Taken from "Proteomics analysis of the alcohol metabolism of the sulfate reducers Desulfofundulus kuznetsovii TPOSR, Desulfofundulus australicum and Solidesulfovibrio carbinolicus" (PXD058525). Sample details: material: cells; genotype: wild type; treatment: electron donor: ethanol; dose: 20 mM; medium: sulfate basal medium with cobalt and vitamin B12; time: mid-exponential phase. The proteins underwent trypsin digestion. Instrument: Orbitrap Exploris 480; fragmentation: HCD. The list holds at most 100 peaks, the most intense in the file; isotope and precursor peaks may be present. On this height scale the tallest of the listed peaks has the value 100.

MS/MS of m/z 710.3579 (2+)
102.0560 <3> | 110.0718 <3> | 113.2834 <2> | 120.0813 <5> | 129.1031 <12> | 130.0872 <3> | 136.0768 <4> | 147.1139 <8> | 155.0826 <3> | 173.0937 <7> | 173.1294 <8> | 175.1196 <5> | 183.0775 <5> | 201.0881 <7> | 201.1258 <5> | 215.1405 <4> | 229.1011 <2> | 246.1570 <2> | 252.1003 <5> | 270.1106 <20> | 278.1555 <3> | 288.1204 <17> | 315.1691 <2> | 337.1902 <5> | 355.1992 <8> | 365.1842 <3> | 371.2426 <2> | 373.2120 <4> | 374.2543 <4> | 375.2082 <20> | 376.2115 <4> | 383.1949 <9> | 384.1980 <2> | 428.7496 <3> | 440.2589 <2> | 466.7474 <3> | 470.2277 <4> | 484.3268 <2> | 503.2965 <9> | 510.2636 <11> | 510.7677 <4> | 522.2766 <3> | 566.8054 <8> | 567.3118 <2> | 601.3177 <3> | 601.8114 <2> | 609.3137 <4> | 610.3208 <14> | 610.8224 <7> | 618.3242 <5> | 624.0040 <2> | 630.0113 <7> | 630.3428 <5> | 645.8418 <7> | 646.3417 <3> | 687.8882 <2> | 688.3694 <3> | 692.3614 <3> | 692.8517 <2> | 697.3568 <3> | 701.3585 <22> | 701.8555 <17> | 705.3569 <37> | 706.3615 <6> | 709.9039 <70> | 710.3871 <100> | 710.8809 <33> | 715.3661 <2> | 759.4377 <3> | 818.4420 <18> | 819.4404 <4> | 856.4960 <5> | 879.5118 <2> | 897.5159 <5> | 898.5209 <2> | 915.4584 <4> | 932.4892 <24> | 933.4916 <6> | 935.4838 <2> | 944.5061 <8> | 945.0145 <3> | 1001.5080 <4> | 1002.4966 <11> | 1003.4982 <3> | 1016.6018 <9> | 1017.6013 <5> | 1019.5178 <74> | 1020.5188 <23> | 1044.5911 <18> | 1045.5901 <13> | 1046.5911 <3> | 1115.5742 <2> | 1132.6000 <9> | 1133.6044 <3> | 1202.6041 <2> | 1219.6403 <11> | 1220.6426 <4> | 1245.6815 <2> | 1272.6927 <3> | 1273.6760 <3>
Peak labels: 175.1196 (y1) | 246.1570 (y2) | 374.2543 (y3) | 503.2965 (y4) | 618.3242 (y5) | 705.3569 (y6) | 818.4420 (y7) | 932.4892 (y8) | 466.7474 (y8++) | 1019.5178 (y9) | 510.2636 (y9++) | 1132.6000 (y10) | 566.8054 (y10++) | 1219.6403 (y11) | 610.3208 (y11++) | 645.8418 (y12++) | 201.0881 (b2) | 288.1204 (b3) | 715.3661 (b7) | 915.4584 (y8-NH3) | 1001.5080 (y9-H2O) | 1002.4966 (y9-NH3) | 1115.5742 (y10-NH3) | 1202.6041 (y11-NH3) | 601.3177 (y11-H2O++) | 601.8114 (y11-NH3++) | 183.0775 (b2-H2O) | 270.1106 (b3-H2O) | 383.1949 (b4-H2O) | 470.2277 (b5-H2O) | 697.3568 (b7-H2O) | 102.0560 (a1) | 173.0937 (a2) | 701.3585 (parent-H2O++) | 173.1294 (int SI-CO) | 201.1258 (int SI) | 315.1691 (int ISN) | 384.1980 (b4-H2O M+1) | 510.7677 (y9++ M+1) | 567.3118 (y10++ M+1) | 610.8224 (y11++ M+1) | 646.3417 (y12++ M+1) | 701.8555 (parent-H2O++ M+1) | 706.3615 (y6 M+1) | 819.4404 (y7 M+1) | 933.4916 (y8 M+1) | 1003.4982 (y9-NH3 M+1) | 1020.5188 (y9 M+1) | 1133.6044 (y10 M+1) | 1220.6426 (y11 M+1)
Rank 1: EASISNLSDEKAR (prob. 90%)
Molecular formula: C57H98N18O24; Share of listed intensity explained: 52%; Cleavages seen: 12 of 12; Source protein: ATP synthase subunit b (atpF, A0A4P6HP38); Position in protein: 94-106; Observed mass: 1418.701 Da